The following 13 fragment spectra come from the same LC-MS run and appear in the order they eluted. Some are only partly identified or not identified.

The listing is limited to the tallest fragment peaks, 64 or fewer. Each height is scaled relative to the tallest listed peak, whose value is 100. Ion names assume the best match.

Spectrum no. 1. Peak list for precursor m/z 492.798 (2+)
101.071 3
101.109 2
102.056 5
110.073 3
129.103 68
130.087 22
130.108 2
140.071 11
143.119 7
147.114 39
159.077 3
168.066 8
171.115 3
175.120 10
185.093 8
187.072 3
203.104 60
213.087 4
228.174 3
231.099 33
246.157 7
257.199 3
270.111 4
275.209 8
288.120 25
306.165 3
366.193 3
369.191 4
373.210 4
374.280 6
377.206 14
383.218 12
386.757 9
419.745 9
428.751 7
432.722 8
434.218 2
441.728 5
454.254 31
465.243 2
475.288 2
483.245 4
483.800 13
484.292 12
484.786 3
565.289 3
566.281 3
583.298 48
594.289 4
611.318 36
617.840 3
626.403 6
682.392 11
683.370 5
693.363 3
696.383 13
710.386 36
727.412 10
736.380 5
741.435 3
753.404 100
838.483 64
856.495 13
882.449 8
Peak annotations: nothing assigned
Best candidate: no confident match
Precursor neutral mass: 983.581 Da
Several fragments fit a peptide of similar m/z: TEGLEAHAR/2 at m/z 492.25, with y1 175.120, b2 231.099, y2 246.157, b3 288.120, y3 383.218, y4 454.254, y5 583.298, y6 696.383, y7 753.404, y8 882.449

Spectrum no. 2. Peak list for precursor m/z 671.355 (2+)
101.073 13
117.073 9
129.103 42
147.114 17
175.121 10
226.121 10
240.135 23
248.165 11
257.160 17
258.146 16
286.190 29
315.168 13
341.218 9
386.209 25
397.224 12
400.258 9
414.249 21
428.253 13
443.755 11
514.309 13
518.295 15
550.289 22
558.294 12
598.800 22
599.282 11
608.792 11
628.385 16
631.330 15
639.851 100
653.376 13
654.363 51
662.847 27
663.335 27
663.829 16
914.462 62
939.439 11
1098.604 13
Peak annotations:
147.114,y1
248.165,y2
914.462,y9
315.168,b3
428.253,b4
129.103,y1-H2O
226.121,b2-H2O
400.258,a4
662.847,prec-NH3^2
Best candidate: DKALPASEANPTK - favoured
Precursor neutral mass: 1340.695 Da

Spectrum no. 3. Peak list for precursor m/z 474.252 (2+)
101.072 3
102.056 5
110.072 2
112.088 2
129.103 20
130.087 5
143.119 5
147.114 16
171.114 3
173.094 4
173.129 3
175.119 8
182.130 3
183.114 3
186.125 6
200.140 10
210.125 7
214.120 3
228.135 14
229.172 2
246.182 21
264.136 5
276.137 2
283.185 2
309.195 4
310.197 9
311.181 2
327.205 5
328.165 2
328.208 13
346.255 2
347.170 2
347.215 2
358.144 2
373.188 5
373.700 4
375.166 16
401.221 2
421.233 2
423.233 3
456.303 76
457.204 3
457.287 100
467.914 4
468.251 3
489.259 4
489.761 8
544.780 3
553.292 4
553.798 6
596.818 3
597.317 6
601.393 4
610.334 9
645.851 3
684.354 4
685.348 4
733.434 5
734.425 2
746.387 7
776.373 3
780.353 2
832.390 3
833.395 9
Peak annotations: nothing assigned
Best candidate: not identified
Precursor neutral mass: 946.489 Da

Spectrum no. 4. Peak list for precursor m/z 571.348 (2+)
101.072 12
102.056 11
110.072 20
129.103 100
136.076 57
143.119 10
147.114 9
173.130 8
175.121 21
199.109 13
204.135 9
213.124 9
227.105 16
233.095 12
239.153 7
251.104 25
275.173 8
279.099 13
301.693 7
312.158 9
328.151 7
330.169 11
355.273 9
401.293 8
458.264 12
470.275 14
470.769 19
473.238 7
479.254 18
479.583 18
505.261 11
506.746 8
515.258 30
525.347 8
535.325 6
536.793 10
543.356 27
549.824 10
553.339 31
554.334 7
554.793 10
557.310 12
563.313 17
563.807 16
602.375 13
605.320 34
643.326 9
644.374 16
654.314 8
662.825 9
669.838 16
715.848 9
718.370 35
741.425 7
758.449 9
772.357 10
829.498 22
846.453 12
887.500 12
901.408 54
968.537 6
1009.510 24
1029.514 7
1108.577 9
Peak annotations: nothing assigned
Best candidate: unidentified
Precursor neutral mass: 1140.681 Da

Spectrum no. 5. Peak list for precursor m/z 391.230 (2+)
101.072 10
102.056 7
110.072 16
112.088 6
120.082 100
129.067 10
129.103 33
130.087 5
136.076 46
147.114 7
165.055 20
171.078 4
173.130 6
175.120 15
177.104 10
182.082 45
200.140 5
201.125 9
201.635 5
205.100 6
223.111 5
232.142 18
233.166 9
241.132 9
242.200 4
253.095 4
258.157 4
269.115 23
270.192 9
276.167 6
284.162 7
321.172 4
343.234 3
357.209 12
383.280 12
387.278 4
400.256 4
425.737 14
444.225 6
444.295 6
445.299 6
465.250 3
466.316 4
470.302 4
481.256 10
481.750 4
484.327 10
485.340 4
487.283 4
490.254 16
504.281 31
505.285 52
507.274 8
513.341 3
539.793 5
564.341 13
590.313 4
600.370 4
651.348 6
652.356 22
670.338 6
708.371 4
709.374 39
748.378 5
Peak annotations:
182.082,y1
269.115,y2
200.140,b2
400.256,b4
513.341,b5
600.370,b6
284.162,b3-NH3
136.076,Imm-Y
Best candidate: AKTVLSY - uncertain
Precursor neutral mass: 780.445 Da

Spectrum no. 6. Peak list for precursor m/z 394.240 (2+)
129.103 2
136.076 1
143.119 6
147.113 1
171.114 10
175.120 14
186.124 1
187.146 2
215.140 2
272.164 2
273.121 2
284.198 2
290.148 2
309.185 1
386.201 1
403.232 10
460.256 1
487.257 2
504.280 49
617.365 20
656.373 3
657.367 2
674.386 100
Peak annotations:
175.120,y1
290.148,y2
403.232,y3
504.280,y4
617.365,y5
309.185,y5^2
674.386,y6
171.114,b2
284.198,b3
273.121,y2-NH3
487.257,y4-NH3
656.373,y6-H2O
143.119,a2
187.146,internal-IT-CO
215.140,internal-IT
272.164,internal-GIT
Best candidate: IGITLDR - secure
PTMs: none
Precursor neutral mass: 786.465 Da
Residues whose order the peaks leave open: none

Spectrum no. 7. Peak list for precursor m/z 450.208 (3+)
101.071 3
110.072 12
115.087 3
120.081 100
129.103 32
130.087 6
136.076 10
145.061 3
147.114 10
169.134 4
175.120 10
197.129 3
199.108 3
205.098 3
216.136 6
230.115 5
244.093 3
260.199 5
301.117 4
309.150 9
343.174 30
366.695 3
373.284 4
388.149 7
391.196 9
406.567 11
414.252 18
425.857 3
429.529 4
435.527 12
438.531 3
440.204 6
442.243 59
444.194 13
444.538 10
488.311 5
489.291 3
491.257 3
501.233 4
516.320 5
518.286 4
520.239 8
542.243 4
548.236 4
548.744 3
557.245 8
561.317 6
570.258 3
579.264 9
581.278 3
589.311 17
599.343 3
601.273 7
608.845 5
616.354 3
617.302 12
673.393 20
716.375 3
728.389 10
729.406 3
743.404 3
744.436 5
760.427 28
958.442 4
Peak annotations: nothing assigned
Best candidate: unassigned
Precursor neutral mass: 1347.602 Da
Several fragments fit a peptide of similar m/z: RGEVFSGQDIIK/3 at m/z 450.25, with y1 147.114, y2 260.199, b3 343.174, y3 373.284, b4 442.243, y4 488.311, b5 589.311

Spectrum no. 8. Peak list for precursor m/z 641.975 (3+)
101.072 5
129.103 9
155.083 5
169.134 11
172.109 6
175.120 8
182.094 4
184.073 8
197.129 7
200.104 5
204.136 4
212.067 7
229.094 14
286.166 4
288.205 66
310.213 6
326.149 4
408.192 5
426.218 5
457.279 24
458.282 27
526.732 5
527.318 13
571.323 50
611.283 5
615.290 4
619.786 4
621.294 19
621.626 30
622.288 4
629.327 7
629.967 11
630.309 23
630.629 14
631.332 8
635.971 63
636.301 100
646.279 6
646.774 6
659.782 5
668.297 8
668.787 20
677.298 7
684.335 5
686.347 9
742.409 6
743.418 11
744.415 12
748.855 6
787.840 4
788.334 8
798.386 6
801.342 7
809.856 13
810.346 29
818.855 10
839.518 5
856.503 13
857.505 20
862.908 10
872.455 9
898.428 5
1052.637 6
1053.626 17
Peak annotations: nothing assigned
Best candidate: no peptide assigned
Precursor neutral mass: 1922.903 Da

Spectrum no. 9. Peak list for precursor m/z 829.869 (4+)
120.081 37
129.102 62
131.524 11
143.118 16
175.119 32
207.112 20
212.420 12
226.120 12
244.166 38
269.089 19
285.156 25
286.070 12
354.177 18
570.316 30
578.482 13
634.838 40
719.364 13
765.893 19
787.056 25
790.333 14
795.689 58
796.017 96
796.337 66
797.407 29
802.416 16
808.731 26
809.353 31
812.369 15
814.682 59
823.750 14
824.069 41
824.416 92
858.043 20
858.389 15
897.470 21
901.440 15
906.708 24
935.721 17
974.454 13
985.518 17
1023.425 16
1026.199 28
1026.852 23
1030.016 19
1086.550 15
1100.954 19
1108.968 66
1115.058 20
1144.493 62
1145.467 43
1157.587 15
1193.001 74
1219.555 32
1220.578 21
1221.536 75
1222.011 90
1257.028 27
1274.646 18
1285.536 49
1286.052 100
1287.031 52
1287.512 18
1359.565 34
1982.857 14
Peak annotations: nothing assigned
Best candidate: none found
Precursor neutral mass: 3315.447 Da

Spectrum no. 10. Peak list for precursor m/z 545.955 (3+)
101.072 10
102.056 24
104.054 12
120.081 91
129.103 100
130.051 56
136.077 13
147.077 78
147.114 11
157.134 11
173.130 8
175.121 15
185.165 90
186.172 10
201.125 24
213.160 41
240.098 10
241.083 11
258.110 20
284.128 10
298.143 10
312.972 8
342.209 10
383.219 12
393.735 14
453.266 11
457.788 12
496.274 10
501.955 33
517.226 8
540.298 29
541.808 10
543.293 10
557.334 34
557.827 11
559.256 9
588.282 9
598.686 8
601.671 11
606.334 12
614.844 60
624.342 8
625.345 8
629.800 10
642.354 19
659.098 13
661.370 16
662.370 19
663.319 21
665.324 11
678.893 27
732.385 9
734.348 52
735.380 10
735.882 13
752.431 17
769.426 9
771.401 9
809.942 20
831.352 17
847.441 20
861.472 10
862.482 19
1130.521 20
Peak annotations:
147.077,y1
663.319,y5
734.348,y6
847.441,y7
213.160,b2
342.209,b3
642.354,b7
130.051,y1-NH3
258.110,y2-H2O
496.274,b5-H2O
624.342,b7-H2O
771.401,b8-H2O
606.334,b12-H2O^2
185.165,a2
101.072,Imm-Q
102.056,Imm-E
104.054,Imm-M
120.081,Imm-F
Best candidate: LVETAAGFLAKQMEQ - secure
PTMs: none
Precursor neutral mass: 1634.843 Da
Residues whose order the peaks leave open: L1-V2, T4-G7, K11-E14

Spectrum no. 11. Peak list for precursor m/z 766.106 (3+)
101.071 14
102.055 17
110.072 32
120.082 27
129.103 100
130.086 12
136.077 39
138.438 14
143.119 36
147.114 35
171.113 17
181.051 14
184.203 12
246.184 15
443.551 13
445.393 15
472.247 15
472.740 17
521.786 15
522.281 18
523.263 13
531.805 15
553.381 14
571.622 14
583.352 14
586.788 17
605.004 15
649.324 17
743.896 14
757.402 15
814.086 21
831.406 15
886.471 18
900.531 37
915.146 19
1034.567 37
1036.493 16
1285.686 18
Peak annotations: nothing assigned
Best candidate: none found
Precursor neutral mass: 2295.296 Da

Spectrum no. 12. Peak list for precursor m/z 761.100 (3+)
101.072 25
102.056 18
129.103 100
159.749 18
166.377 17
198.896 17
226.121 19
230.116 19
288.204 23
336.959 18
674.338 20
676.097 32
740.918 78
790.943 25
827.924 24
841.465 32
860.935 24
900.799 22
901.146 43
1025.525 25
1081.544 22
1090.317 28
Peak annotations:
288.204,y2
740.918,y13^2
101.072,Imm-Q
102.056,Imm-E
Best candidate: KLGQVTSSLHMLEKGDVIGLR - uncertain
Precursor neutral mass: 2280.278 Da

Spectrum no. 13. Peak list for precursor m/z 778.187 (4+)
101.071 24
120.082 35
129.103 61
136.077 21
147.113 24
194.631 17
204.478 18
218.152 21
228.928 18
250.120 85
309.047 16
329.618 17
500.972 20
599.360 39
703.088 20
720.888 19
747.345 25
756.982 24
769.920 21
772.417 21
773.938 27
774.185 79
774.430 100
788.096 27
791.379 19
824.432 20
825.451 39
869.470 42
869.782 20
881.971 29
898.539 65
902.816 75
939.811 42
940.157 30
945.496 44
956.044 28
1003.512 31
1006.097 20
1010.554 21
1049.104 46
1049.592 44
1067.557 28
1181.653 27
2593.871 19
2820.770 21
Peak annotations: nothing assigned
Best candidate: no peptide assigned
Precursor neutral mass: 3108.719 Da

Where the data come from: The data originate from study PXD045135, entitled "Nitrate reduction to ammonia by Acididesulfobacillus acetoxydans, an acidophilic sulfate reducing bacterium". The material is from Acididesulfobacillus acetoxydans. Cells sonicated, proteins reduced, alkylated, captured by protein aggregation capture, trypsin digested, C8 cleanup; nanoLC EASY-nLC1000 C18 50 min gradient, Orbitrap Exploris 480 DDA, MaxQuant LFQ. Sample details: strain: DSM 29876; material: cells; medium: anoxic basal medium with glycerol and yeast extract; time: mid-exponential phase; treatment: sulfate as electron acceptor (20 mM sulfate). Digestion enzyme: trypsin. Instrument: Orbitrap Exploris 480 (fragmentation by HCD).